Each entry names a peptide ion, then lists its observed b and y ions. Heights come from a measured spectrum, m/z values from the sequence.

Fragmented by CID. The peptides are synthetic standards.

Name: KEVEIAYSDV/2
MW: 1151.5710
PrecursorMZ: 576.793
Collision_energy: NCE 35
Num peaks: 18
233.113 12 y2
258.145 2 b2
320.145 40 y3
357.213 7 b3
417.224 8 b7^2
460.740 10 b8^2
483.209 43 y4
486.256 21 b4
518.253 68 b9^2
554.246 72 y5
599.340 81 b5
667.330 12 y6
670.377 53 b6
796.372 7 y7
833.440 100 b7
895.441 2 y8
920.472 21 b8
1035.499 27 b9

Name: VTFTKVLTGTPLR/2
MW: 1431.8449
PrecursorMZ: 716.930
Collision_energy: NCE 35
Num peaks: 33
201.123 3 b2
288.203 1 y2
338.705 2 b6^2
348.192 5 b3
379.232 4 y7^2
385.256 16 y3
428.766 2 y8^2
449.239 14 b4
474.282 1 b9^2
486.303 14 y4
492.814 7 y9^2
524.805 4 b10^2
543.325 57 y5
543.338 2 y10^2
573.332 7 b11^2
577.334 16 b5
616.872 44 y11^2
629.874 3 b12^2
644.373 59 y6
667.396 35 y12^2
676.403 45 b6
757.457 95 y7
789.487 26 b7
856.525 100 y8
890.535 21 b8
947.556 6 b9
984.620 26 y9
1048.604 8 b10
1085.668 13 y10
1145.656 2 b11
1232.736 14 y11
1258.741 5 b12
1333.784 1 y12

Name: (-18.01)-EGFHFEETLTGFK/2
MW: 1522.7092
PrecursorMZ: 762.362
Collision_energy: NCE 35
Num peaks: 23
294.181 4 y2
351.203 13 y3
452.250 20 y4
453.188 60 b4
480.198 2 b8^2
565.334 9 y5
587.264 4 b10^2
600.257 27 b5
604.801 44 y10^2
666.382 25 y6
678.335 7 y11^2
689.309 3 b12^2
729.299 25 b6
795.425 29 y7
858.342 27 b7
924.467 77 y8
959.389 13 b8
1071.536 100 y9
1072.473 60 b9
1173.521 6 b10
1208.595 1 y10
1230.543 12 b11
1377.611 9 b12

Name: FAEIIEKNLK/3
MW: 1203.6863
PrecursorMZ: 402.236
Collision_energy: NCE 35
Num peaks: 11
219.113 7 b2
348.155 1 b3
372.734 2 y6^2
374.240 2 y3
429.276 9 y7^2
461.239 1 b4
493.798 64 y8^2
502.335 2 y4
529.316 100 y9^2
631.377 3 y5
744.461 3 y6

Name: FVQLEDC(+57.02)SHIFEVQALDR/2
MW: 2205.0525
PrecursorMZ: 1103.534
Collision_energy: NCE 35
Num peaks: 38
375.203 8 b3
403.230 4 y3
474.267 13 y4
488.287 4 b4
545.798 1 y9^2
602.326 22 y5
614.328 3 y10^2
615.285 1 b10^2
617.329 4 b5
701.394 35 y6
732.356 6 b6
737.859 3 y12^2
795.372 7 y13^2
830.437 32 y7
859.894 3 y14^2
892.387 3 b7
916.436 26 y15^2
958.964 1 b16^2
977.505 100 y8
979.419 18 b8
980.465 18 y16^2
1016.478 1 b17^2
1029.999 3 y17^2
1090.589 33 y9
1116.478 18 b9
1227.648 30 y10
1229.562 57 b10
1314.680 23 y11
1376.630 19 b11
1474.711 29 y12
1505.673 18 b12
1589.738 25 y13
1604.741 19 b13
1718.780 13 y14
1732.800 9 b14
1803.837 4 b15
1831.864 5 y15
1916.921 3 b16

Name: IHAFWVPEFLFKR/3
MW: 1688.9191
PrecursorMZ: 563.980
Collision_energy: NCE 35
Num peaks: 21
175.119 1 y1
235.132 1 b4^2
251.150 15 b2
322.187 6 b3
355.721 8 y5^2
420.242 2 y6^2
450.282 6 y3
468.769 35 y7^2
469.256 24 b4
518.303 5 y8^2
611.343 9 y9^2
655.335 7 b5
684.877 21 y10^2
710.435 7 y5
720.395 100 y11^2
754.404 17 b6
788.925 2 y12^2
839.477 2 y6
936.530 24 y7
980.499 2 b8
1035.599 1 y8

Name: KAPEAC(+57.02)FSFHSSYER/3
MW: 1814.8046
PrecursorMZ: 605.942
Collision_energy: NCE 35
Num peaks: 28
200.139 2 b2
389.678 4 y6^2
402.689 1 b7^2
446.205 1 b8^2
463.212 2 y7^2
467.225 2 y3
497.272 2 b5
506.728 2 y8^2
519.739 2 b9^2
554.257 5 y4
580.262 5 y9^2
588.269 21 b10^2
631.785 2 b11^2
641.289 10 y5
657.302 3 b6
660.277 3 y10^2
675.301 2 b12^2
695.796 13 y11^2
756.832 2 b13^2
760.317 6 y12^2
778.348 8 y6
804.371 2 b7
808.844 100 y13^2
821.354 6 b14^2
844.362 35 y14^2
925.416 1 y7
1012.448 3 y8
1038.471 2 b9

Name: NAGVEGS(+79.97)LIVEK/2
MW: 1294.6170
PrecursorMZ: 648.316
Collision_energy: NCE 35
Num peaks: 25
186.087 12 b2
243.109 44 b3
276.155 29 y2
342.177 60 b4
375.224 100 y3
413.210 3 y7^2
471.220 38 b5
477.731 4 y8^2
488.308 32 y4
527.265 15 y9^2
528.241 6 b6
555.776 30 y10^2
591.294 82 y11^2
601.392 23 y5
695.240 2 b7
768.390 10 y6
808.324 7 b8
825.412 57 y7
921.408 26 b9
954.454 50 y8
1020.476 11 b10
1053.523 16 y9
1110.544 63 y10
1149.519 15 b11
1181.581 3 y11

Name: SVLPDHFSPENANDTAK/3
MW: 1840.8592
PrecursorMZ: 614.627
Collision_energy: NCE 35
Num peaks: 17
187.108 6 b2
300.192 9 b3
367.177 1 y7^2
397.245 1 b4
442.219 1 b8^2
480.225 20 y9^2
523.741 2 y10^2
548.267 4 y5
555.267 5 b10^2
597.275 3 y11^2
647.807 3 b12^2
733.348 7 y7
762.342 3 b14^2
771.845 98 y14^2
828.387 100 y15^2
883.431 8 b8
959.443 2 y9

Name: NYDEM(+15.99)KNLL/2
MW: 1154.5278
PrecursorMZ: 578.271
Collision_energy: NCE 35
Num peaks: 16
245.186 3 y2
278.114 9 b2
317.683 9 y5^2
393.140 2 b3
456.182 17 b7^2
487.324 5 y4
512.724 100 b8^2
521.250 7 y8^2
522.183 4 b4
634.359 4 y5
669.218 5 b5
763.402 4 y6
797.313 7 b6
878.429 22 y7
911.356 19 b7
1024.440 9 b8